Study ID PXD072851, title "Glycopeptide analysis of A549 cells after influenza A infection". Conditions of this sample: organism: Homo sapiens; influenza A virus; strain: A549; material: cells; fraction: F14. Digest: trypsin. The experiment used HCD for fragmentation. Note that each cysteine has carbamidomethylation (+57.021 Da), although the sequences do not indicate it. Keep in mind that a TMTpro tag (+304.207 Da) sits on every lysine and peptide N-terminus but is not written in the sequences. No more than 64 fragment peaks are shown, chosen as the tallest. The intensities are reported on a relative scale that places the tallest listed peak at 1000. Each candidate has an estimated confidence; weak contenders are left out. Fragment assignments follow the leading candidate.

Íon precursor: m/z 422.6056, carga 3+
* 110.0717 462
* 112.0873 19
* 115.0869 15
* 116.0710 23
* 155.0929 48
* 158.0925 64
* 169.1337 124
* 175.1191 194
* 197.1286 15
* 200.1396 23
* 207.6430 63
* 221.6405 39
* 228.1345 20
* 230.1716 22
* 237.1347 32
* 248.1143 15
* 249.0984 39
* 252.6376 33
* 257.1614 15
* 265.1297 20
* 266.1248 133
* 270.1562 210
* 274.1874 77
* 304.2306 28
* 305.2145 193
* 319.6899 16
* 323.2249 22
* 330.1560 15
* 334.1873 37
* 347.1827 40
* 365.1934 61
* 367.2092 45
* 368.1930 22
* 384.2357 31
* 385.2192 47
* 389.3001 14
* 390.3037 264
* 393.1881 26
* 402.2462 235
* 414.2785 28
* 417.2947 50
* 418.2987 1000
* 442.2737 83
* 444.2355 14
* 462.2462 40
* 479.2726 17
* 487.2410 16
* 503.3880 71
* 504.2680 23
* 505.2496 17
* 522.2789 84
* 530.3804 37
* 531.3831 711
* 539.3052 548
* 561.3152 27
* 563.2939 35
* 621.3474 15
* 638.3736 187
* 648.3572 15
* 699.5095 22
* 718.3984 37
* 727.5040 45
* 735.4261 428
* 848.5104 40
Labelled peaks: y1 +R at 175.1191; y2 +V at 274.1874; y3 +Q at 402.2462; y4 +H at 539.3052; y4^2 at 270.1562; y5 +V at 638.3736; y5^2 at 319.6899; y6 +P at 735.4261; y7 +I at 848.5104; b1 +L at 418.2987; b2 +I at 531.3831; b4 +PV at 727.5040; y1-NH3 at 158.0925; y2-NH3 at 257.1614; y3-H2O at 384.2357; y3-NH3 at 385.2192; y4-NH3 at 522.2789; y5-NH3 at 621.3474; y6-NH3 at 718.3984; a1 at 390.3037; a2 at 503.3880; a4 at 699.5095; internal PV-CO at 169.1337; internal PV at 197.1286; internal QV-CO at 200.1396; internal QV at 228.1345; internal VH at 237.1347; internal HQ at 266.1248; internal PVH at 334.1873; internal VHQ at 365.1934; internal PVHQ at 462.2462; internal PVHQV at 561.3152; imm H at 110.0717; imm R-NH3 at 112.0873; whole tag at 305.2145
Candidate: LIPVHQVR
Confidence: 0.99
Theoretical neutral mass: 1264.7940 Da; Intensity explained: 86%; Bond coverage: 7 of 7; Protein: U3 small nucleolar RNA-associated protein 18 homolog (UTP18, Q9Y5J1); Location: 330-337; Protein's organism: Homo sapiens; Measured neutral mass: 1264.795 Da; Order not shown by the fragments: none